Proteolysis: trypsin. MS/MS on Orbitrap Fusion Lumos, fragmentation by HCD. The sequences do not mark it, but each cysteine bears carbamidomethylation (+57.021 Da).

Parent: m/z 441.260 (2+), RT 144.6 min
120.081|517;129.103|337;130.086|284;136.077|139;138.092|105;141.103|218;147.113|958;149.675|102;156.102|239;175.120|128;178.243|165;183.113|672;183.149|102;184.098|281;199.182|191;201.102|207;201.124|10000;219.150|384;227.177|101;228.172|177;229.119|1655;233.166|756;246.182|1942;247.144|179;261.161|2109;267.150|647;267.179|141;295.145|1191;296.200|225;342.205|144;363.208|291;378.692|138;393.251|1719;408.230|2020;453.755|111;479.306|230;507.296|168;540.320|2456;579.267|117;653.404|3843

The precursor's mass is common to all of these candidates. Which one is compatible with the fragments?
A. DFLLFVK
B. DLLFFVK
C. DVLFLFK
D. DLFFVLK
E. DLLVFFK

It's B: DLLFFVK.

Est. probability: 99%
Peak annotations:
| m/z | ion |
|---|---|
| 201.12 | a2 |
| 653.40 | y5 |
| 540.32 | y4 |
| 261.16 | int(LF) |
| 408.23 | int(LFF) |
| 246.18 | y2 |
| 393.25 | y3 |
| 229.12 | b2 |
| 295.15 | int(FF) |
| 147.11 | y1 |
| 233.17 | int(LF-28) |
| 267.15 | int(FF-28) |
| 120.08 | Imm-F |
| 219.15 | int(FV-28) |
| 129.10 | y1-18 |
| 130.09 | y1-17 |
| 199.18 | int(LL-28) |
| 247.14 | int(FV) |
| 228.17 | y2-18 |
| 507.30 | int(LFFV) |
| 342.21 | b3 |
| 227.18 | int(LL) |